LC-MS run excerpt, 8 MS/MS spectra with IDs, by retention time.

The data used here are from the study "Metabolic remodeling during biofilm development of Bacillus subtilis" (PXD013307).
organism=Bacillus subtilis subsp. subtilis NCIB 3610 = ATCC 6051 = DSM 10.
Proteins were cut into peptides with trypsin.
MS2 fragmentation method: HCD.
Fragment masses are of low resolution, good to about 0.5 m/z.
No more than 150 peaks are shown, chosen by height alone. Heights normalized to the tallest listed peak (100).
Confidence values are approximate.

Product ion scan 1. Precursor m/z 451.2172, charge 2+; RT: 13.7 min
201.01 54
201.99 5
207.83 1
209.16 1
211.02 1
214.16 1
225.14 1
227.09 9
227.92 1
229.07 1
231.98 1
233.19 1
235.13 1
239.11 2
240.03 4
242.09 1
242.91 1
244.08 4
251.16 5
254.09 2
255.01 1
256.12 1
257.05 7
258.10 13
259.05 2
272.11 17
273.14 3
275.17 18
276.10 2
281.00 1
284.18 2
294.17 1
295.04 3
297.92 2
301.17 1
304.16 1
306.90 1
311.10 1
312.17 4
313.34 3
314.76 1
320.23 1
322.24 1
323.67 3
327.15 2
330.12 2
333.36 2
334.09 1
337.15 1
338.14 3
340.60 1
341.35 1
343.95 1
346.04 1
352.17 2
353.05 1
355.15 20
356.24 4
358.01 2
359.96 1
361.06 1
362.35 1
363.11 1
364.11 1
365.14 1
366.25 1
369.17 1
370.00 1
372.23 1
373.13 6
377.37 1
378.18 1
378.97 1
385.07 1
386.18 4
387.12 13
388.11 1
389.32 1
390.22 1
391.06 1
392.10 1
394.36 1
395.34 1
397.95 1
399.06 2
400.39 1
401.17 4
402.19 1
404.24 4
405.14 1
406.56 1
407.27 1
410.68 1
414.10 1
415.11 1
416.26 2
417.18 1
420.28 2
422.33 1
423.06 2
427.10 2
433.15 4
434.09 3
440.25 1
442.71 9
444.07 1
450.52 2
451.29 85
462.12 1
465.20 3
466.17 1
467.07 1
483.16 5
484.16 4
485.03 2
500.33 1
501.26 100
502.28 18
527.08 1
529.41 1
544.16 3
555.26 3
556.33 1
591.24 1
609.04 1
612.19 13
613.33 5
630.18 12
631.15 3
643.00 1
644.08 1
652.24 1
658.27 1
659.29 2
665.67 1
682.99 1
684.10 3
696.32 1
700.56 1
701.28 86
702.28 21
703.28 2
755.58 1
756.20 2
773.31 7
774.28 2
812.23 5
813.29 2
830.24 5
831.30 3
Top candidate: AEAEPEQK
Confidence: almost certain, 99%
Theoretical neutral mass: 900.4189 Da
Observed mass: 900.420 Da
Peak identities:
m/z 201.01: b2
m/z 244.08: a3
m/z 254.09: b3-H2O
m/z 258.10: y2-NH3
m/z 272.11: b3
m/z 275.17: y2
m/z 373.13: a4
m/z 386.18: y3-H2O
m/z 387.12: y3-NH3
m/z 388.11: y3-NH3 isotope
m/z 401.17: b4
m/z 402.19: b4 isotope
m/z 404.24: y3
m/z 405.14: y3 isotope
m/z 483.16: y4-H2O
m/z 501.26: y4
m/z 502.28: y4 isotope
m/z 612.19: y5-H2O
m/z 630.18: y5
m/z 631.15: y5 isotope
m/z 701.28: y6
m/z 702.28: y6 isotope

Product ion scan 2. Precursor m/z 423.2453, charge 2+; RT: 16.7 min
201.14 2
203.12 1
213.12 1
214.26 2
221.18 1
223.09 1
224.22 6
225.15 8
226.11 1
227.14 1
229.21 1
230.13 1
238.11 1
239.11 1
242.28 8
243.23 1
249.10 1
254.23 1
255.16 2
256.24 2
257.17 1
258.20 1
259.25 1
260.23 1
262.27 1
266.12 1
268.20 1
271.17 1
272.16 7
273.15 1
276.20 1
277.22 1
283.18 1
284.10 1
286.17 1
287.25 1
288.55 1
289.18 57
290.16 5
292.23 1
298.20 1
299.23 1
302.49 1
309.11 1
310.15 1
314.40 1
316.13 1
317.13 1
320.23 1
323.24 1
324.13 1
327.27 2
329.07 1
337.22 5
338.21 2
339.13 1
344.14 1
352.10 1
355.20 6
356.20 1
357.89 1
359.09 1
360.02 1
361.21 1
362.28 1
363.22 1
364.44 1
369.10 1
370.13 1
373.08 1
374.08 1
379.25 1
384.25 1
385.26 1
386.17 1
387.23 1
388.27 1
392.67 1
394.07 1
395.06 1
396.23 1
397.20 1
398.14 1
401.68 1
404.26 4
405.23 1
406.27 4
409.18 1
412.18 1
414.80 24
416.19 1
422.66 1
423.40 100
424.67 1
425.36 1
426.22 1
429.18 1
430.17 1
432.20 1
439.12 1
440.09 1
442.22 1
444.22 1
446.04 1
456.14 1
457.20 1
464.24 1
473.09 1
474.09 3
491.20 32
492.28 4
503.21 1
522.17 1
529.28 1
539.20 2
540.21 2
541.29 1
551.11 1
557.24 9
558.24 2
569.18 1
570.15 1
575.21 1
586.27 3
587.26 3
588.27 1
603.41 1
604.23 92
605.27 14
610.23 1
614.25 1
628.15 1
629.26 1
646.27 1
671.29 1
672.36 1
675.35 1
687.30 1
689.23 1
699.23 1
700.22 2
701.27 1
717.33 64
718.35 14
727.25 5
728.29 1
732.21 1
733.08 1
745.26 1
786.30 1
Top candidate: KLISDNR
Confidence: almost certain, 99%
Theoretical neutral mass: 844.4767 Da
Observed mass: 844.476 Da
Peak identities:
m/z 214.26: a2
m/z 224.22: b2-H2O
m/z 225.15: b2-NH3
m/z 242.28: b2
m/z 272.16: y2-NH3
m/z 289.18: y2
m/z 327.27: a3
m/z 337.22: b3-H2O
m/z 355.20: b3
m/z 356.20: b3 isotope
m/z 404.26: y3
m/z 405.23: y3 isotope
m/z 474.09: y4-NH3
m/z 491.20: y4
m/z 492.28: y4 isotope
m/z 540.21: b5-NH3
m/z 541.29: b5-NH3 isotope
m/z 557.24: b5
m/z 558.24: b5 isotope
m/z 586.27: y5-H2O
m/z 587.26: y5-NH3
m/z 588.27: y5-NH3 isotope
m/z 604.23: y5
m/z 605.27: y5 isotope
m/z 717.33: y6
m/z 718.35: y6 isotope

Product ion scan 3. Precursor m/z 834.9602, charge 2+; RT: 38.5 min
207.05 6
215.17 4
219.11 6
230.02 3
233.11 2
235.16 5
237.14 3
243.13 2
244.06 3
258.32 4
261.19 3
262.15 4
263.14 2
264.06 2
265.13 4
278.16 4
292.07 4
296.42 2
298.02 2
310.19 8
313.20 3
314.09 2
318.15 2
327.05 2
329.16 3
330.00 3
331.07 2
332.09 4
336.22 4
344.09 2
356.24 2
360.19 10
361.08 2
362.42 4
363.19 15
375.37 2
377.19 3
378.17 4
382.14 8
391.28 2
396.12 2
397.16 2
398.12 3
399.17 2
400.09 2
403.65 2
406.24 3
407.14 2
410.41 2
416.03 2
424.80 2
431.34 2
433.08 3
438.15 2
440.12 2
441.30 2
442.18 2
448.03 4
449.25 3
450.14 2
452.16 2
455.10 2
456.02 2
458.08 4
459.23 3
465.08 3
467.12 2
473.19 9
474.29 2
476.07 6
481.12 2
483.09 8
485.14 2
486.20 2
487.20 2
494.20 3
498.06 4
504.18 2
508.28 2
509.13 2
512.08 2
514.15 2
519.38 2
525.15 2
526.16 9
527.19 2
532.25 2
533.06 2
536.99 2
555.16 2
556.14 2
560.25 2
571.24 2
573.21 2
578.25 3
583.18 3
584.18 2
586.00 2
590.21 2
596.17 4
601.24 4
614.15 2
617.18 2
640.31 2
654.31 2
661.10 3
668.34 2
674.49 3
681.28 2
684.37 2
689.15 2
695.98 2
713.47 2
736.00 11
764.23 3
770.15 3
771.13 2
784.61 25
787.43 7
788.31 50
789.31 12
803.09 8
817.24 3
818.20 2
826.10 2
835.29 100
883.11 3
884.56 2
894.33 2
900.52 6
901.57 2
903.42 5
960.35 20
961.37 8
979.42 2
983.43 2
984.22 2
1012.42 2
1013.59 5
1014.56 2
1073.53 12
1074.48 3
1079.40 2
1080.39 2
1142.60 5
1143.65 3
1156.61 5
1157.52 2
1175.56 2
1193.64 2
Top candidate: TPPC(cam)AELIINSGIKR
Confidence: highly likely, 90%
Theoretical neutral mass: 1667.9029 Da
Observed mass: 1667.906 Da
Peak identities:
m/z 278.16: b3-H2O
m/z 438.15: b4-H2O
m/z 473.19: y4
m/z 474.29: y4 isotope
m/z 509.13: b5-H2O
m/z 560.25: y5
m/z 736.00: y13++
m/z 784.61: y14++
m/z 787.43: y7
m/z 900.52: y8
m/z 901.57: y8 isotope
m/z 1013.59: y9
m/z 1014.56: y9 isotope
m/z 1142.60: y10
m/z 1143.65: y10 isotope

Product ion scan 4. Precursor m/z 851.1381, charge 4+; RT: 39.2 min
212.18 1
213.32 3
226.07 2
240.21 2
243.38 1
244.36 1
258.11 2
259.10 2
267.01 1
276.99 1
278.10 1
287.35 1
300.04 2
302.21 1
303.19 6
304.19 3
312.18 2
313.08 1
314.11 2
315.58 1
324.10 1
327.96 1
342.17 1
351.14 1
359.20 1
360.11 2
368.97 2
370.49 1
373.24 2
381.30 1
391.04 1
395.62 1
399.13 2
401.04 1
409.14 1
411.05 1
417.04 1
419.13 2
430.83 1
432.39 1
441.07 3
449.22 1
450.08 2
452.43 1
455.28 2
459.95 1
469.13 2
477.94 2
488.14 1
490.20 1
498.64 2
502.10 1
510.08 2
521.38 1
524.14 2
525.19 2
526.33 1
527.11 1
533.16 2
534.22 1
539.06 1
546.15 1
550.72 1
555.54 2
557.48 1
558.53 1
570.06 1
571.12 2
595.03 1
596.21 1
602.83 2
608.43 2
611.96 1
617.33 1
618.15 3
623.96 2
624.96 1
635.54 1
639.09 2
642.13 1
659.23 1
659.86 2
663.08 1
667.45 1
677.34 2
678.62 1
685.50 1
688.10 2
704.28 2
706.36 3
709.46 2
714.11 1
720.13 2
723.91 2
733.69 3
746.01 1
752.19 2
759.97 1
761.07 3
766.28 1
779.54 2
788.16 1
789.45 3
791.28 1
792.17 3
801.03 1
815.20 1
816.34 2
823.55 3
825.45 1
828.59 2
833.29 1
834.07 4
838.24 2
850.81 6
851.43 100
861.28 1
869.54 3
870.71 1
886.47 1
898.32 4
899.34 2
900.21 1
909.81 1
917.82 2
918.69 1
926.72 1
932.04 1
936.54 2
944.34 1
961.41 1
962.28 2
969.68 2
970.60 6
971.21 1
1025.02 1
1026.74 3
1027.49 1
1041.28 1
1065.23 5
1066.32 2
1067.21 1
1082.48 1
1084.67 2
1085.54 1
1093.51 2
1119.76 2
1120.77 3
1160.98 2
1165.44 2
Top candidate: KETESMTEEVGELSNGVDNHMADHGTLVTDR
Confidence: almost certain, 99%
Theoretical neutral mass: 3400.5147 Da
Observed mass: 3400.523 Da
Peak identities:
m/z 258.11: b2
m/z 359.20: b3
m/z 391.04: y3
m/z 488.14: b4
m/z 490.20: y4
m/z 533.16: b9++
m/z 618.15: y17+++
m/z 704.28: y6
m/z 761.07: y7
m/z 861.28: b16++
m/z 869.54: y16++
m/z 898.32: y8
m/z 899.34: y8 isotope
m/z 1026.74: y19++
m/z 1065.23: b9
m/z 1119.76: y21++

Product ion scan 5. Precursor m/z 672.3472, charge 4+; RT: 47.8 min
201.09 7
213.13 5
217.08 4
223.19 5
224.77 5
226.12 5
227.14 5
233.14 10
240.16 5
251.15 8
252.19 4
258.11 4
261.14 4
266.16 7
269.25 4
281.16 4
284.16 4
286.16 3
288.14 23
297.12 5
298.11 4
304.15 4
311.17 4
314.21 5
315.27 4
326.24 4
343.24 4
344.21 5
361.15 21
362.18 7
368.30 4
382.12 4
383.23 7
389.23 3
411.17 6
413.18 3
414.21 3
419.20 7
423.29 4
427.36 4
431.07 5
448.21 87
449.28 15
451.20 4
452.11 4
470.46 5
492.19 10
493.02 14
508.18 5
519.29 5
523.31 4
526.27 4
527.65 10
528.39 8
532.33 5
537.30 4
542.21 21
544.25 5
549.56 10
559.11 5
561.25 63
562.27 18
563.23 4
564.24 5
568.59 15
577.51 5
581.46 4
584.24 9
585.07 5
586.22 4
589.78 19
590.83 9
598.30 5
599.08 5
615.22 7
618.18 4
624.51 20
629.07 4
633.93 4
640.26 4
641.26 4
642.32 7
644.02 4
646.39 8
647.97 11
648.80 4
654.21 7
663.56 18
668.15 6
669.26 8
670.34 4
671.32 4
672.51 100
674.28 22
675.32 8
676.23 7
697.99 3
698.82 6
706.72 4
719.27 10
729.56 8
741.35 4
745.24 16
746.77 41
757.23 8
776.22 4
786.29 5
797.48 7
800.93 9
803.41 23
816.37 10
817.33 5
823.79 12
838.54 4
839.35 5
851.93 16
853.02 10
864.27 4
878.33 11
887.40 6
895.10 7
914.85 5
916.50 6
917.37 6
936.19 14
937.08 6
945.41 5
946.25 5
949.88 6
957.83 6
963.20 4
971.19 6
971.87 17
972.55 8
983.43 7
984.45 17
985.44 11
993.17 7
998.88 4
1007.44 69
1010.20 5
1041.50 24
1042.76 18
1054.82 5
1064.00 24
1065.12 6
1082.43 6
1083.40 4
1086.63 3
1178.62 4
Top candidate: DGDMLHKGEVIAELHGPAAALLSGER
Confidence: almost certain, 99%
Theoretical neutral mass: 2685.3544 Da
Observed mass: 2685.360 Da
Peak identities:
m/z 288.14: b3
m/z 304.15: y2
m/z 361.15: y3
m/z 362.18: y3 isotope
m/z 448.21: y4
m/z 449.28: y4 isotope
m/z 549.56: b15+++
m/z 561.25: y5
m/z 562.27: y5 isotope
m/z 568.59: y17+++ or b16+++
m/z 646.39: y13++
m/z 669.26: b6
m/z 670.34: b6 isotope
m/z 719.27: y21+++
m/z 745.24: y7
m/z 746.77: y15++
m/z 803.41: y16++
m/z 816.37: y8
m/z 817.33: y8 isotope
m/z 851.93: b16++
m/z 887.40: y9
m/z 936.19: b18++
m/z 983.43: b9
m/z 984.45: y10
m/z 985.44: y10 isotope
m/z 1007.44: b20++
m/z 1041.50: y11
m/z 1064.00: b21++
m/z 1082.43: b10
m/z 1083.40: b10 isotope
m/z 1178.62: y12

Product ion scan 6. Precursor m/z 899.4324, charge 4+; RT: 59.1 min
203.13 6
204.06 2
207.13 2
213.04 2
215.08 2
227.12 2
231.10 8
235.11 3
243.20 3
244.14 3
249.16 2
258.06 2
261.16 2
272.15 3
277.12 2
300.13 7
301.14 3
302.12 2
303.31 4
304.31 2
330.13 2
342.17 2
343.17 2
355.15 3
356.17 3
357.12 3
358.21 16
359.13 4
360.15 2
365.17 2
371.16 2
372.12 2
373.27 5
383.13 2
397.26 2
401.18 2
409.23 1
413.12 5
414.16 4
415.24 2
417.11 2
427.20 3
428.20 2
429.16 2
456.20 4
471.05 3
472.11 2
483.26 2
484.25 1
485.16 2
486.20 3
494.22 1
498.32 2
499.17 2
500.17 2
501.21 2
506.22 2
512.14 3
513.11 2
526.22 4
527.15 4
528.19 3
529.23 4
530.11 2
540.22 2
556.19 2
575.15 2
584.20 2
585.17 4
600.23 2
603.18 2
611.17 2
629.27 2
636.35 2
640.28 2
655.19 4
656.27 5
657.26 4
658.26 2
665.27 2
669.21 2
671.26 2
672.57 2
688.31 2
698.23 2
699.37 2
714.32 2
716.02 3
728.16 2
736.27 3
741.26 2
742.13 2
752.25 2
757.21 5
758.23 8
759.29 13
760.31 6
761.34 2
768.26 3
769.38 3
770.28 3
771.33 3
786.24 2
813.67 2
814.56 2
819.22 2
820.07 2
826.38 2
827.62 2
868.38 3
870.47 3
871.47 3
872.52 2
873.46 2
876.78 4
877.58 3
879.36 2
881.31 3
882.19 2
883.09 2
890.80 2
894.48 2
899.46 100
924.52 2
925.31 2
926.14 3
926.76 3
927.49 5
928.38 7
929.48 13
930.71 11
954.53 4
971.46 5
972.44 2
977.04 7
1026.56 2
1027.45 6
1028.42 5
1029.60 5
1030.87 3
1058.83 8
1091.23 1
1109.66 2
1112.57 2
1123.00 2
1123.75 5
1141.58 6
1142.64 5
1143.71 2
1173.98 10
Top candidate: TEEGWIYAEGLTEYTVDEENRLLM(ox)AGHLPGGK
Confidence: almost certain, 99%
Theoretical neutral mass: 3593.6984 Da
Observed mass: 3593.700 Da
Peak identities:
m/z 203.13: a2
m/z 231.10: b2
m/z 261.16: y3
m/z 358.21: y4
m/z 359.13: y4 isotope
m/z 417.11: b4
m/z 603.18: b5
m/z 665.27: y7
m/z 736.27: y8
m/z 879.36: b7
m/z 926.76: y17++
m/z 977.04: y18++
m/z 1058.83: y19++
m/z 1109.66: y11
m/z 1173.98: y21++

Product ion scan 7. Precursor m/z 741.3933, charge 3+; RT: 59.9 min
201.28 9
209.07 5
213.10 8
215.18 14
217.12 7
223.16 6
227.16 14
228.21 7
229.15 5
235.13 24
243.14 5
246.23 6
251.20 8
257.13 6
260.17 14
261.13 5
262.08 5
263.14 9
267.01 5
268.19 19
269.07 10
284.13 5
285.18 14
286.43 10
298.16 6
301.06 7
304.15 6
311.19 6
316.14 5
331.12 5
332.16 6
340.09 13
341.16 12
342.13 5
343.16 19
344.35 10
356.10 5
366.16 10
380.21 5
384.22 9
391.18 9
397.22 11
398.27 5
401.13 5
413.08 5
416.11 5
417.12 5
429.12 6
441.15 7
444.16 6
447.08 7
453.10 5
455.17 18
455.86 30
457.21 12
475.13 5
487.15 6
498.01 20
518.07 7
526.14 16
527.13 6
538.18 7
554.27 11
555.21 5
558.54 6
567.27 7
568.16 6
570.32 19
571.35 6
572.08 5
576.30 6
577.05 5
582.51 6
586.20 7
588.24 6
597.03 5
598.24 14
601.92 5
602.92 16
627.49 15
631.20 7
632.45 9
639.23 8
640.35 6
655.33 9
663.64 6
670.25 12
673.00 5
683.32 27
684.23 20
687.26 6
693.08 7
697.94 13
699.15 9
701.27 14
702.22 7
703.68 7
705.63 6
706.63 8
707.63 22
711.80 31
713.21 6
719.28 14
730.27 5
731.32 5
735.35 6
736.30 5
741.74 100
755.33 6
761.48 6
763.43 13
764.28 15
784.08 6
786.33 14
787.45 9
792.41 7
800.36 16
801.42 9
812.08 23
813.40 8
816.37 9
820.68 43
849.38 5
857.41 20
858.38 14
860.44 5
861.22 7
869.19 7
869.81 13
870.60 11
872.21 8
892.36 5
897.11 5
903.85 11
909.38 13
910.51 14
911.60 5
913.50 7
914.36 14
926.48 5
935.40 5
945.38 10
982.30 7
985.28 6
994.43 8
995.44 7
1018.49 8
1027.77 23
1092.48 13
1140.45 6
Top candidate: ITAMHFVPSMLHAFLEHIK
Confidence: almost certain, 99%
Theoretical neutral mass: 2221.1540 Da
Observed mass: 2221.158 Da
Peak identities:
m/z 215.18: b2
m/z 260.17: y2
m/z 397.22: y3
m/z 526.14: y4
m/z 527.13: y4 isotope
m/z 554.27: b5 or y9++
m/z 602.92: y15+++
m/z 639.23: y5
m/z 683.32: b12++
m/z 701.27: b6
m/z 702.22: b6 isotope
m/z 711.80: y12++
m/z 719.28: b13++
m/z 761.48: y13++
m/z 786.33: y6
m/z 787.45: y6 isotope
m/z 792.41: b14++
m/z 800.36: b7
m/z 801.42: b7 isotope
m/z 857.41: y7
m/z 858.38: y7 isotope
m/z 913.50: b16++
m/z 994.43: y8

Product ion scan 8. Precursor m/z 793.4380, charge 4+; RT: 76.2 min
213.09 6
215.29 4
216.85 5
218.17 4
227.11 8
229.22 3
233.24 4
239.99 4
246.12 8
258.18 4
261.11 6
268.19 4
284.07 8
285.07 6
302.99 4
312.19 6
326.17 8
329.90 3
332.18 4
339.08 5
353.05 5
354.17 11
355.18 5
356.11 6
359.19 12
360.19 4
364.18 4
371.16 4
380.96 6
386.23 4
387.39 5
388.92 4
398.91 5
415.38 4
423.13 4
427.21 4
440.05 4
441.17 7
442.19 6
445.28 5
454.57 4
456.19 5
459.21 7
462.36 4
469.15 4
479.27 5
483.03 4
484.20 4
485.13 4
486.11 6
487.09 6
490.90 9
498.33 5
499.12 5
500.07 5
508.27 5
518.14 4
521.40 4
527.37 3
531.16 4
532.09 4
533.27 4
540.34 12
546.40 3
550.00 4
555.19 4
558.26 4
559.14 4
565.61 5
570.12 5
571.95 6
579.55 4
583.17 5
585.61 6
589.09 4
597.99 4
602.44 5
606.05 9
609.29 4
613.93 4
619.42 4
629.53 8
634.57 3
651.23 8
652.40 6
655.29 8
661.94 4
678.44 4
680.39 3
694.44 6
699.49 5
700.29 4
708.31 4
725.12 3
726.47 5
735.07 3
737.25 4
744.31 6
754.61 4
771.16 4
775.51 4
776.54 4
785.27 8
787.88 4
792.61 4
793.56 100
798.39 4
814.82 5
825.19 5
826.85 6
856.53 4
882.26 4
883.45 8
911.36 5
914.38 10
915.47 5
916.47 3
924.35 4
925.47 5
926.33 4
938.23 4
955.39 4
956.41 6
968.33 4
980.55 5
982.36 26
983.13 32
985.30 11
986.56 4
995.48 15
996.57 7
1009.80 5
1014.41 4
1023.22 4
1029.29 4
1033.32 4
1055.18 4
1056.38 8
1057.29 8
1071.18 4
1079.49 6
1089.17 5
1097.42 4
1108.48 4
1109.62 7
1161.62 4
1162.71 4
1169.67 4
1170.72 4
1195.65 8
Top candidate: LIGAEPDEVAIVPSVSDALVSVASSLTAFGKK
Confidence: highly likely, 90%
Theoretical neutral mass: 3169.7122 Da
Observed mass: 3169.723 Da
Peak identities:
m/z 227.11: b2
m/z 284.07: b3
m/z 332.18: y3
m/z 479.27: y4
m/z 651.23: y6
m/z 924.35: b9
m/z 982.36: y20++ or y30+++
m/z 995.48: b10
m/z 996.57: b10 isotope
m/z 1195.65: y12